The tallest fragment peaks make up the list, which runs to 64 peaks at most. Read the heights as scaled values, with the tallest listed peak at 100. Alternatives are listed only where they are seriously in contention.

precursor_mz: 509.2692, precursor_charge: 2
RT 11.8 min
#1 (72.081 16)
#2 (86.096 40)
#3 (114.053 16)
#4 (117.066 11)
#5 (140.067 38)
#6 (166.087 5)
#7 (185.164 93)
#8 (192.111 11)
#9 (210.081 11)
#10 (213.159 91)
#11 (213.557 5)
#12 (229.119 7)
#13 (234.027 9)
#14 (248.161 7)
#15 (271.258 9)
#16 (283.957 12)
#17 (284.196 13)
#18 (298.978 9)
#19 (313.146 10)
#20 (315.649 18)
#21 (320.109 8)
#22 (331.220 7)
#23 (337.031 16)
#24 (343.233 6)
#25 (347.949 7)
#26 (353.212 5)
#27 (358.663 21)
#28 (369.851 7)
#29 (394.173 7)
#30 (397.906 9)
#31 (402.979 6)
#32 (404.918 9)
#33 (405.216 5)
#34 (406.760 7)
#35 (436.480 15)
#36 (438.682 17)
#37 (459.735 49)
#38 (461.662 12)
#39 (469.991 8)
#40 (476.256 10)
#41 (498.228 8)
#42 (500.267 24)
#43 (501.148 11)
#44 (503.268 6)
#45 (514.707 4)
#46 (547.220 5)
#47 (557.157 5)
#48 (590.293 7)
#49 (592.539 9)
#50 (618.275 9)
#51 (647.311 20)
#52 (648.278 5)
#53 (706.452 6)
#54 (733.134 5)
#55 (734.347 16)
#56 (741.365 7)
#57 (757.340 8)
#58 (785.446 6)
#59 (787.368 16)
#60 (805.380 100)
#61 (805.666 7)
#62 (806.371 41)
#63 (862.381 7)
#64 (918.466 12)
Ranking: {"VLASGNATER": "confident, 99%"}
Precursor error: -1.2 ppm | Backbone bonds with an ion: 7 of 9 | Order not shown by the fragments: T8-R10
Annotated peaks:
805.38: y8
185.16: a2
213.16: b2
459.74: y9 2+
86.10: immonium L/I
500.27: p-H2O 2+
358.66: y7-H2O 2+
647.31: y6
315.65: y6-NH3 2+
734.35: y7
72.08: immonium V
787.37: y8-H2O
284.20: b3
918.47: y9
476.26: y4
590.29: y5
405.22: y3
353.21: b4-H2O

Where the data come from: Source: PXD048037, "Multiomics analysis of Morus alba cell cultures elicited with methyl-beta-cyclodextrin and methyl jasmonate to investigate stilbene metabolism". The origin of the sample is Morus alba. The sample: material: suspension culture cells; extract: total protein, phenol extraction, tryptic digest. Proteolysis: trypsin. Mass spectrometer 6550 iFunnel Q-TOF LC/MS, fragmentation CID.